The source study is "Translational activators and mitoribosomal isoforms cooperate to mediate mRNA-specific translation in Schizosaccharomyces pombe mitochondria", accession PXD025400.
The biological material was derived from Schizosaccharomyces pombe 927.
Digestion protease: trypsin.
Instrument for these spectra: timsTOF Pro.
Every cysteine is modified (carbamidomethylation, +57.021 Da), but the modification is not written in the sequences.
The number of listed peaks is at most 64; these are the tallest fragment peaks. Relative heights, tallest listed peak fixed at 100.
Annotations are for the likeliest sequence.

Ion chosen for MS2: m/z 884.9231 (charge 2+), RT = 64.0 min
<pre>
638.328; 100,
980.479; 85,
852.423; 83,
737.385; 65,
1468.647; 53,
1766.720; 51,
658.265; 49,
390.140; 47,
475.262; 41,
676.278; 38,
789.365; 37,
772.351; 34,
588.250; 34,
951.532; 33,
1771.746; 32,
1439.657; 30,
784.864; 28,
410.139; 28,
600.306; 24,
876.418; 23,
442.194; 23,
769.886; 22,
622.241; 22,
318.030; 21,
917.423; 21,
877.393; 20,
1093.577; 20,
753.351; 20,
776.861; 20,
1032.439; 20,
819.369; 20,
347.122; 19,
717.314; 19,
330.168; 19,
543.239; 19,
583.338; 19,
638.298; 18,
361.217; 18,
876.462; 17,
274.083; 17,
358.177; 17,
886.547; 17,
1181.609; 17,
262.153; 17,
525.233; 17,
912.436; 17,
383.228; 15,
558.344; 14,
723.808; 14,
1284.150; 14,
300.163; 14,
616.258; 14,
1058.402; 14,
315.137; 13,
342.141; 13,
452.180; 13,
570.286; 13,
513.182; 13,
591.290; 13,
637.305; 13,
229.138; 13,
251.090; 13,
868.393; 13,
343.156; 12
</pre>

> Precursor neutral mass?
1767.832 Da, where the mass equals 2 times (m/z − 1.00728).

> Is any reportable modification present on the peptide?
Modifications to report: none.

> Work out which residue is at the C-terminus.
Arginine, i.e. R.

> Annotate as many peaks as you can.
262.153: y2+ +SR
361.217: y3+ +V
475.262: y4+ +N
638.328: y5+ +Y
737.385: y6+ +V
852.423: y7+ +D
980.479: y8+ +Q
1093.577: y9+ +I
784.864: y14++
330.168: b3+ +SIE
676.278: b7+
789.365: b8+ +I
917.423: b9+ +Q
1032.439: b10+ +D
658.265: b7-H2O+
876.418: parent-NH3++
347.122: internal SGDS

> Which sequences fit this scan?
SIESGDSIQDVYNVSR (very high)